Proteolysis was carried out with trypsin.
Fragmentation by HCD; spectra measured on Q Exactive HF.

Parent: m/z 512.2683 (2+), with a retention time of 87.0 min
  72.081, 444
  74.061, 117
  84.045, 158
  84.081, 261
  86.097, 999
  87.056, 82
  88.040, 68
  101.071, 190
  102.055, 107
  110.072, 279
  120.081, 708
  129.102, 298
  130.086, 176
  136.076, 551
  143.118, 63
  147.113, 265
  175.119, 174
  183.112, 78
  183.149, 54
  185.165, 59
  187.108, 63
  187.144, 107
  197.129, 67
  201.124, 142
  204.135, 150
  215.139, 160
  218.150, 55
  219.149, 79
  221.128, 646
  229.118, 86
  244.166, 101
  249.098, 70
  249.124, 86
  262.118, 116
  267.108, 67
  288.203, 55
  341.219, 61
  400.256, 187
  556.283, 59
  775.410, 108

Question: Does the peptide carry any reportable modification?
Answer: Negative.

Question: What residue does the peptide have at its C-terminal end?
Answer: Lysine, K.

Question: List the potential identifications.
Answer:
  TFNFNPVGK (prob. 99%)

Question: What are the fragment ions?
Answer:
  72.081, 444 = immonium V
  74.061, 117 = a1
  84.045, 158 = unassigned
  84.081, 261 = immonium K-NH3
  86.097, 999 = unassigned
  87.056, 82 = immonium N
  88.040, 68 = unassigned
  101.071, 190 = unassigned
  102.055, 107 = unassigned
  110.072, 279 = unassigned
  120.081, 708 = immonium F
  129.102, 298 = y1-H2O
  130.086, 176 = y1-NH3
  136.076, 551 = unassigned
  143.118, 63 = unassigned
  147.113, 265 = y1
  175.119, 174 = unassigned
  183.112, 78 = unassigned
  183.149, 54 = unassigned
  185.165, 59 = unassigned
  187.108, 63 = y2-NH3
  187.144, 107 = unassigned
  197.129, 67 = unassigned
  201.124, 142 = unassigned
  204.135, 150 = y2
  215.139, 160 = unassigned
  218.150, 55 = unassigned
  219.149, 79 = unassigned
  221.128, 646 = a2
  229.118, 86 = unassigned
  244.166, 101 = unassigned
  249.098, 70 = unassigned
  249.124, 86 = b2
  262.118, 116 = unassigned
  267.108, 67 = unassigned
  288.203, 55 = unassigned
  341.219, 61 = unassigned
  400.256, 187 = y4
  556.283, 59 = unassigned
  775.410, 108 = y7

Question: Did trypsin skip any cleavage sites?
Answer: None.

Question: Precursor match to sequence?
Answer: Using the theoretical m/z of 512.2665, one obtains an error of +3.4 ppm.